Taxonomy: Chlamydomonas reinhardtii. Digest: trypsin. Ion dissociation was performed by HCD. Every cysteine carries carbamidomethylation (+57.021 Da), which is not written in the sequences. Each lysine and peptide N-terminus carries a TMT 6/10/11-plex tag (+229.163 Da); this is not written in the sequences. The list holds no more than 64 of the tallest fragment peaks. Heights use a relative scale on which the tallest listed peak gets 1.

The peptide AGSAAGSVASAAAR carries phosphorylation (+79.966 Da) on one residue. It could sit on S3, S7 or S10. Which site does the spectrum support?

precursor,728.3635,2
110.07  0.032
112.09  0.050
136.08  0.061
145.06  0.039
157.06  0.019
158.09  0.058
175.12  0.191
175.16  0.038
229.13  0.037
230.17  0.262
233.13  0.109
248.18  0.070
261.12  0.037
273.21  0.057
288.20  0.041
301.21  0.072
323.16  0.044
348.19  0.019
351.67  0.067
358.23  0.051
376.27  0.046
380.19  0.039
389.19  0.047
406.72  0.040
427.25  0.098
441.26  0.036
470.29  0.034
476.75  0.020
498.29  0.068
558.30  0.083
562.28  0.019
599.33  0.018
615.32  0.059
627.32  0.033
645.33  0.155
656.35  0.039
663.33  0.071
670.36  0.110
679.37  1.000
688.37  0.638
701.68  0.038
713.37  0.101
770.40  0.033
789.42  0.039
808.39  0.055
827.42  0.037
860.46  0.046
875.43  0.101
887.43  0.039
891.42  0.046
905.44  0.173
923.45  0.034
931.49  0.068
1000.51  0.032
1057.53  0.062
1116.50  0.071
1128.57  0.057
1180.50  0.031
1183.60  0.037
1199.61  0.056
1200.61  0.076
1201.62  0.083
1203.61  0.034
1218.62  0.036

It sits on S3: AGS[Phospho]AAGSVASAAAR. A modification at S3 accounts for y9 at 789.42, y10 at 860.46 and y11 at 931.49, whereas one at S7 does not. A modification at S3 accounts for y9 at 789.42, y10 at 860.46 and y11 at 931.49, whereas one at S10 does not.

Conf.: 95%
Marked peaks: 112.09 -> imm. R-NH3, 158.09 -> y1-NH3, 175.12 -> y1, 229.13 -> y2-NH3, 230.17 -> cleaved tag, 273.21 -> a1, 301.21 -> b1, 358.23 -> b2, 427.25 -> b3-H3PO4, 498.29 -> b4-H3PO4, 679.37 -> precursor-H3PO4++, 713.37 -> b7-H3PO4, 789.42 -> y9, 860.46 -> y10, 931.49 -> y11, 1000.51 -> y12-H3PO4, 1057.53 -> y13-H3PO4